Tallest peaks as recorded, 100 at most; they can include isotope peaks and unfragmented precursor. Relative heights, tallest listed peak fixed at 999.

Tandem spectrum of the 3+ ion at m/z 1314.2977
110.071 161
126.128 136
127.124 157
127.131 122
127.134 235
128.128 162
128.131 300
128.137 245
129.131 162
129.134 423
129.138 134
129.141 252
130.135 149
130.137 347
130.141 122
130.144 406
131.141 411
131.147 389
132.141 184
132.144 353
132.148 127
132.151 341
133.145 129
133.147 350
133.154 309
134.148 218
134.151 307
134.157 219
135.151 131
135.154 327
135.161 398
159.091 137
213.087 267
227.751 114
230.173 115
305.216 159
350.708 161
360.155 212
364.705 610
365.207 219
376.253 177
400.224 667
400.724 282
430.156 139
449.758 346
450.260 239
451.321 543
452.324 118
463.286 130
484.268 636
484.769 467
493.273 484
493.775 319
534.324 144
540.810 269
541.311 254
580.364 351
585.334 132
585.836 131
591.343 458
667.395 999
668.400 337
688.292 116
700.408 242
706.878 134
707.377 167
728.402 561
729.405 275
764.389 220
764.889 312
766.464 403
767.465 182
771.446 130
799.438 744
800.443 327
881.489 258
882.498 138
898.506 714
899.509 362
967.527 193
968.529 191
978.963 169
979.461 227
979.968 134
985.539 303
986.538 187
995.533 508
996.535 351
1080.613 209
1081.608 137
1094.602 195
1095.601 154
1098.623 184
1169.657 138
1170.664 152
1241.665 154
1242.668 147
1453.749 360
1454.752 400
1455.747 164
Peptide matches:
1. [TMTpro]-ASAGHAVSIAQDDAGADDWETDPDFVNDVSEK[TMTpro]: 99%
Molecular formula: C156[13C]14H256N40[15N]4O63; Precursor error: +4.6 ppm; Intensity explained: 99%; Cleavages seen: 22 of 31; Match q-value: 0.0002; Taxon: Homo sapiens
Ion assignments: 110.071 imm(H) | 126.128 reporter ion | 127.124 reporter ion | 127.131 reporter ion | 127.134 reporter ion | 128.128 reporter ion | 128.131 reporter ion | 128.137 reporter ion | 129.131 reporter ion | 129.134 reporter ion | 129.138 reporter ion | 129.141 reporter ion | 130.135 reporter ion | 130.137 reporter ion | 130.141 reporter ion | 130.144 reporter ion | 131.141 reporter ion | 131.147 reporter ion | 132.141 reporter ion | 132.144 reporter ion | 132.148 reporter ion | 132.151 reporter ion | 133.145 reporter ion | 133.147 reporter ion | 133.154 reporter ion | 134.148 reporter ion | 134.151 reporter ion | 134.157 reporter ion | 135.151 reporter ion | 135.154 reporter ion | 135.161 reporter ion | 159.091 imm(W) | 213.087 internal-DP | 305.216 whole tag | 360.155 internal-PDF | 364.705 b5 2+ | 365.207 b5 2+ isotope | 376.253 b1 | 400.224 b6 2+ | 400.724 b6 2+ isotope | 430.156 internal-AQDD | 449.758 b7 2+ | 450.260 b7 2+ isotope | 451.321 y1 | 452.324 y1 isotope | 463.286 b2 | 484.268 b8-H2O 2+ | 484.769 b8-H2O 2+ isotope | 493.273 b8 2+ | 493.775 b8 2+ isotope | 534.324 b3 | 540.810 b9-H2O 2+ | 541.311 b9-H2O 2+ isotope | 580.364 y2 | 585.334 b10 2+ | 585.836 b10 2+ isotope | 591.343 b4 | 667.395 y3 | 668.400 y3 isotope | 688.292 internal-PDFVND | 700.408 a5 | 706.878 b12 2+ | 707.377 b12 2+ isotope | 728.402 b5 | 729.405 b5 isotope | 764.389 b13 2+ | 764.889 b13 2+ isotope | 766.464 y4 | 767.465 y4 isotope | 771.446 a6 | 799.438 b6 | 800.443 b6 isotope | 881.489 y5 | 882.498 y5 isotope | 898.506 b7 | 899.509 b7 isotope | 967.527 b8-H2O | 968.529 b8-H2O isotope | 978.963 b18 2+ | 979.461 b18 2+ isotope | 979.968 b18 2+ 2nd isotope | 985.539 b8 | 986.538 b8 isotope | 995.533 y6 | 996.535 y6 isotope | 1080.613 b9-H2O | 1081.608 b9-H2O isotope | 1094.602 y7 | 1095.601 y7 isotope | 1098.623 b9 | 1169.657 b10 | 1170.664 b10 isotope | 1241.665 y8 | 1242.668 y8 isotope | 1453.749 y10 | 1454.752 y10 isotope | 1455.747 y10 2nd isotope

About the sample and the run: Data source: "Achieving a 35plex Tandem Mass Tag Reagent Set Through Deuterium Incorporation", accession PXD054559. The sample derives from Homo sapiens. Experimental condition: material: cells. The enzyme used for digestion was trypsin. Method used for fragmentation: HCD.